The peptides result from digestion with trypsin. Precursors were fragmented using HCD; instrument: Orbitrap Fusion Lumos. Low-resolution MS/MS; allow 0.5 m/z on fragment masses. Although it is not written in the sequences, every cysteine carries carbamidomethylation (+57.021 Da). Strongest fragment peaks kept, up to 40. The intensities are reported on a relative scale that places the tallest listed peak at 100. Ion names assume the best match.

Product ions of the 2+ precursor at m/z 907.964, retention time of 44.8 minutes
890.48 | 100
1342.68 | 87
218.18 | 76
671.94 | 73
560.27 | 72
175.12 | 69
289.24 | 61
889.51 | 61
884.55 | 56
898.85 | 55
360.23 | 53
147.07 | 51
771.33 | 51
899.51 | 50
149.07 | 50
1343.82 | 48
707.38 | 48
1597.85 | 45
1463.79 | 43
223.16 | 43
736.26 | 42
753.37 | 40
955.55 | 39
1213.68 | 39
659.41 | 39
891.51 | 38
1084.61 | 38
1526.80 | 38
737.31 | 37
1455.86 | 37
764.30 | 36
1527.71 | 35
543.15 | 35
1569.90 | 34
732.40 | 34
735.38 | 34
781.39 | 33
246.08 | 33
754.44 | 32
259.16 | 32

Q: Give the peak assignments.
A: {"y1": 147.07, "y2": 218.18, "y3": 289.24, "y4": 360.23, "b6": 771.33, "b7": 884.55, "b8": 955.55, "b9": 1084.61, "b10": 1213.68, "b11": 1342.68, "b11^2": 671.94, "b12": 1455.86, "b13": 1526.80, "b14": 1597.85, "b6-18": 753.37, "precursor-18^2": 898.85, "b11 iso1": 1343.82, "b13 iso1": 1527.71}

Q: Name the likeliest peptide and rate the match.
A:
- ERENELLAEEELAAAK | secure, 99%

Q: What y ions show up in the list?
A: y1, y2, y3 and y4.

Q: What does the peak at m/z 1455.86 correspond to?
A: The ion observed at m/z 1455.86 is b12. It represents the first 12 residues (ERENELLAEEEL), charge 1+.

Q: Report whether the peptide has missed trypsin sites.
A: The sequence shows 1: after R2.

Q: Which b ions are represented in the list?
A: b6, b7, b8, b9, b10, b11, b12, b13 and b14.